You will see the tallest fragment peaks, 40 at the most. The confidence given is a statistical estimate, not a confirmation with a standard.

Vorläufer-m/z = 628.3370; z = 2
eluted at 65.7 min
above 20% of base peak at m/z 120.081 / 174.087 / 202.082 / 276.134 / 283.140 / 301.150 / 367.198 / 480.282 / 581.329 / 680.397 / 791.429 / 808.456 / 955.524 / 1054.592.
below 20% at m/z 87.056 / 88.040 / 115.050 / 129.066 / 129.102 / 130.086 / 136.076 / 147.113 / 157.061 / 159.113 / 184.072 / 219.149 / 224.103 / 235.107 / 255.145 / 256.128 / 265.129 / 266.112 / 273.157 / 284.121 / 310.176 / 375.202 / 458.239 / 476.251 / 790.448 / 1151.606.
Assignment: NSVFQVTLGYK
Estimated probability: 99%
Runners-up: none found
Modifications: none
Chemical formula: C58H90N14O17
Protein match: Outer membrane protein beta-barrel domain-containing protein (PBR_2627, D8DYY2)
Protein positions: 169-179
Measured neutral mass: 1254.659 Da
Ion assignments: {"87.056": "a(1)", "120.081": "imm. F", "129.102": "y(1)-H2O", "130.086": "y(1)-NH3", "136.076": "imm. Y", "147.113": "y(1)", "174.087": "a(2)", "184.072": "b(2)-H2O", "202.082": "b(2)", "273.157": "a(3)", "276.134": "internal FQ", "283.140": "b(3)-H2O", "284.121": "b(3)-NH3", "301.150": "b(3)", "310.176": "y(2)", "367.198": "y(3)", "375.202": "internal VFQ", "476.251": "internal FQVT", "480.282": "y(4)", "581.329": "y(5)", "680.397": "y(6)", "790.448": "y(7)-H2O", "791.429": "y(7)-NH3", "808.456": "y(7)", "955.524": "y(8)", "1054.592": "y(9)"}

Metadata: The biological material was derived from Segatella baroniae B14. Prevotella bryantii B14 was grown anaerobically with or without monensin (ethanol vehicle control) and sampled over 72 h for label-free proteomics. The design compares monensin-treated and control cultures across time points, with triplicate cultures. Experimental condition: strain: B14; material: cells; medium: M2-B. Proteins were digested with trypsin. Instrument: Q Exactive HF (fragmentation by HCD).